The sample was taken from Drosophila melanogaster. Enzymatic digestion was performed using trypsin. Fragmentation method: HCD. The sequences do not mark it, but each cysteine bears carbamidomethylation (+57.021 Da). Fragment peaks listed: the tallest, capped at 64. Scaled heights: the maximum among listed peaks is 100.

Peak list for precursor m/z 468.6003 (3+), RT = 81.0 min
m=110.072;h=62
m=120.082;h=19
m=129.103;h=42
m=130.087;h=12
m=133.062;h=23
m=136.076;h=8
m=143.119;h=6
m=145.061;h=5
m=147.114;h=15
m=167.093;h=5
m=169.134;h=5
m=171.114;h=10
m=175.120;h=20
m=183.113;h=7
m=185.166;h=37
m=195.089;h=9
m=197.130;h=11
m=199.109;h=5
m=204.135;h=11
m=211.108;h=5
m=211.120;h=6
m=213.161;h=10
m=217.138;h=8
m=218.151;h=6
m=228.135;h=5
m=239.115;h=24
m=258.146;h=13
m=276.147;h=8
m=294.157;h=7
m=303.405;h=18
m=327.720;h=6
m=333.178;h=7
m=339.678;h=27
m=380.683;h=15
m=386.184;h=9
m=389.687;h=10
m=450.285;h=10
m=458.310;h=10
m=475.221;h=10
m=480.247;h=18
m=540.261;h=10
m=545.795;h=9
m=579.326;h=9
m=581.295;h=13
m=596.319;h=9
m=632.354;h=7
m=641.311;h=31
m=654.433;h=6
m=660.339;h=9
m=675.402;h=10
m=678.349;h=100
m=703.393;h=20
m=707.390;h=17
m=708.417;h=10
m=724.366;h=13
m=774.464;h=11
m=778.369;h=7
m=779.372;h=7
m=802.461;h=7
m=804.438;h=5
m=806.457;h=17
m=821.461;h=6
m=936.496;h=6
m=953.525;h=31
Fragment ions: 175.120: y1 +R, 450.285: y3 +FK, 579.326: y4 +E, 707.390: y5 +Q, 806.457: y6 +V, 953.525: y7 +F, 545.795: y8 2+ +H, 596.319: y9 2+ +T, 213.161: b2 +LV, 936.496: b8-H2O, 185.166: a2, 386.184: int(THF), 110.072: immonium H, 120.082: immonium F
ID: LVTHFVQEFKR
P(correct): 99%
Elemental formula: C66H102N18O16
Protein: Heat shock 70 kDa protein cognate 4 (Hsc70-4, P11147)
Location: 237-247
Likely also present: SGLPTFEGK [z=2] - 145.061: b2, 147.114: y1, 204.135: y2, 258.146: b3, 333.178: y3, 480.247: y4, 581.295: y5, 678.349: y6